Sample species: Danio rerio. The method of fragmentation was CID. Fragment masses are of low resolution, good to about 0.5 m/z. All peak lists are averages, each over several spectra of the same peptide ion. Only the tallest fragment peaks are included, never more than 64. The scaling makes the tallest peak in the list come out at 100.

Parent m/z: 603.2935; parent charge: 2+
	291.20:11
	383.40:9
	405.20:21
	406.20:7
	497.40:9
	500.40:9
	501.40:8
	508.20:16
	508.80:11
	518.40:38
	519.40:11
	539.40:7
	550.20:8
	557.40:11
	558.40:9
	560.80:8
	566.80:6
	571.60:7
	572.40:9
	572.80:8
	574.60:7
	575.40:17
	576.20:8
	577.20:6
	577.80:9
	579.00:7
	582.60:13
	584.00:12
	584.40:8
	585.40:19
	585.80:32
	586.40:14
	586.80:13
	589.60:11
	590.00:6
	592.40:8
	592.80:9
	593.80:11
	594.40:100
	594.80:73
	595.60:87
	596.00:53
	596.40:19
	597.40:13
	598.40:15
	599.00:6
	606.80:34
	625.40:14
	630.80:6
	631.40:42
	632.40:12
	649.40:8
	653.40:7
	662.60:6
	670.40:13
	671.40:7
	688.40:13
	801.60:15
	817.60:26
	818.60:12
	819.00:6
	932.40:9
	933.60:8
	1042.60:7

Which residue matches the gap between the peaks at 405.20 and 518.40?
The spacing of 113.20 matches leucine or isoleucine (L/I), whose residue mass is 113.08.

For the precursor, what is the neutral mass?
M = (m/z − 1.00728) × 2 = 1204.572 Da.

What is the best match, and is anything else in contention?
- DGTDWILNGSK (prob. 0.99)

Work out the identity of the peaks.
594.40 (prec-H2O++), 631.40 (y6), 518.40 (y5), 817.60 (y7), 405.20 (y4), 575.40 (b5), 801.60 (b7), 688.40 (b6), 670.40 (b6-H2O), 818.60 (y7 iso1), 632.40 (y6 iso1), 519.40 (y5 iso1), 557.40 (b5-H2O), 291.20 (y3), 932.40 (y8), 500.40 (y5-H2O), 671.40 (b6-H2O iso1), 406.20 (y4 iso1), 1042.60 (b10-NH3)

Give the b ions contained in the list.
b5, b6 and b7.

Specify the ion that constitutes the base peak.
m/z 594.40 is prec-H2O++: the whole peptide after loss of water.

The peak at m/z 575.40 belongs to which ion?
m/z 575.40 is identified as b5, representing the first 5 residues (DGTDW), charge 1+.

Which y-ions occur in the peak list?
y3, y4, y5, y6, y7 and y8.